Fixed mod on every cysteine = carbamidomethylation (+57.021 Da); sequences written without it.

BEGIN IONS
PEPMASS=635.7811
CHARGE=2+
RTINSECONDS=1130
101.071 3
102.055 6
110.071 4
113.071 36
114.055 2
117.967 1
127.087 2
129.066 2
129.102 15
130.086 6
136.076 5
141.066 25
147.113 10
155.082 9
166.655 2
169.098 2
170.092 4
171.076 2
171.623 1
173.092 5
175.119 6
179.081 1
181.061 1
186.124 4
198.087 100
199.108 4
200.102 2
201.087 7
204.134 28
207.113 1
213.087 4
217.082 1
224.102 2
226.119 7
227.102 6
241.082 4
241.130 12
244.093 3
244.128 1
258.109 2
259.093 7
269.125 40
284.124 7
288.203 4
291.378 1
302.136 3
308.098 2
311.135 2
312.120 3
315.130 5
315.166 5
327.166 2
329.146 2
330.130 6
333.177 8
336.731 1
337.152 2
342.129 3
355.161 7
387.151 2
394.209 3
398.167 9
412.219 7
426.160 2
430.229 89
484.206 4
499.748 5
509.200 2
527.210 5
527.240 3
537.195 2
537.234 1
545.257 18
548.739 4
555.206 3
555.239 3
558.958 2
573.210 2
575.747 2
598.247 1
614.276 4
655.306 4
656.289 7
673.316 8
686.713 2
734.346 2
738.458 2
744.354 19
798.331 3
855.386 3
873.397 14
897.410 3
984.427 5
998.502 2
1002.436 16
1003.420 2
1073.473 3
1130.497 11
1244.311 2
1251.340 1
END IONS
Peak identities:
- 147.11: y1
- 204.13: y2
- 333.18: y3
- 430.23: y4
- 545.26: y5
- 673.32: y6
- 744.35: y7
- 873.40: y8
- 1002.44: y9
- 1073.47: y10
- 1130.50: y11
- 141.07: b1
- 198.09: b2
- 269.13: b3
- 398.17: b4
- 527.21: b5
- 598.25: b6
- 129.10: y1-H2O
- 130.09: y1-NH3
- 186.12: y2-H2O
- 315.17: y3-H2O
- 412.22: y4-H2O
- 655.31: y6-H2O
- 656.29: y6-NH3
- 855.39: y8-H2O
- 984.43: y9-H2O
- 509.20: b5-H2O
- 113.07: a1
- 170.09: a2
- 241.13: a3
- 129.07: int. GA
- 173.09: int. AE-CO
- 199.11: int. PE-CO
- 200.10: int. AQ
- 201.09: int. AE
- 213.09: int. DP
- 227.10: int. PE
- 241.08: int. EE-H2O
- 244.09: int. QD
- 258.11: int. GAE
- 259.09: int. EE
- 284.12: int. PEG
- 311.14: int. EAQ-H2O
- 312.12: int. AEE-H2O
- 315.13: int. AQD
- 329.15: int. EAQ
- 330.13: int. AEE
- 342.13: int. DPE
- 387.15: int. GAEE
- 101.07: immonium Q
- 102.06: immonium E
Potential peptides:
1. (carb)-PGAEEAQDPEGK (99%)
Modifications: carbamylation on the N-terminus
Molecular formula: C51H79N15O23
Calculated mass: 1269.5473 Da
Precursor mass error: +0.3 ppm
Explained intensity: 82%
Bond coverage: 11 of 11
From protein: Chromogranin-A (CHGA, P10645)
Residues: 283-294
Taxon: Homo sapiens
Residues the ladder does not order: none

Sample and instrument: The sample comes from Homo sapiens. Experimental condition: clinical group: histologically normal; time: adult; material: adrenal gland; extract: basic reversed-phase peptide fractionation; method: basic reversed-phase fractionation, LTQ Orbitrap Velos; fraction: 04. The sample was digested using trypsin. Fragmentation: HCD.